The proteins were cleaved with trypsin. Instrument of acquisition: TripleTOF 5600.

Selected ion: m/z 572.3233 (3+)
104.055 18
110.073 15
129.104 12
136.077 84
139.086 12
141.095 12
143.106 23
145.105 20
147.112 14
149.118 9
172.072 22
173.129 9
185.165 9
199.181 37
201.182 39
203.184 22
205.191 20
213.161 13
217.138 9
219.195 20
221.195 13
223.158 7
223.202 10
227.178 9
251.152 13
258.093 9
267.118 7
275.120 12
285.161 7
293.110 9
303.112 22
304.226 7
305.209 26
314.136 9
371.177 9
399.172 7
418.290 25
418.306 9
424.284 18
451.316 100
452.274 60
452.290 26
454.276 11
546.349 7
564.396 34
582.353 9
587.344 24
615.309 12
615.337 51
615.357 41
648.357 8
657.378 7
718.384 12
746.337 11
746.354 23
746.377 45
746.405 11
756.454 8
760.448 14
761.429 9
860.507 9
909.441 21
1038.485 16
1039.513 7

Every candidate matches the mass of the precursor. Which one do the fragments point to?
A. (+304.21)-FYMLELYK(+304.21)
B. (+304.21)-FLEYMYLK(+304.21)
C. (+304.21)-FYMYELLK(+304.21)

The peptide is (+304.21)-FYMYELLK(+304.21) (C).

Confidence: 99%
Annotation: 104.055 = imm M | 136.077 = imm Y | 305.209 = whole tag | 424.284 = a1 | 451.316 = y1 | 452.274 = b1 | 564.396 = y2 | 587.344 = a2 | 615.337 = b2 | 718.384 = a3 | 746.377 = b3 | 909.441 = b4 | 1038.485 = b5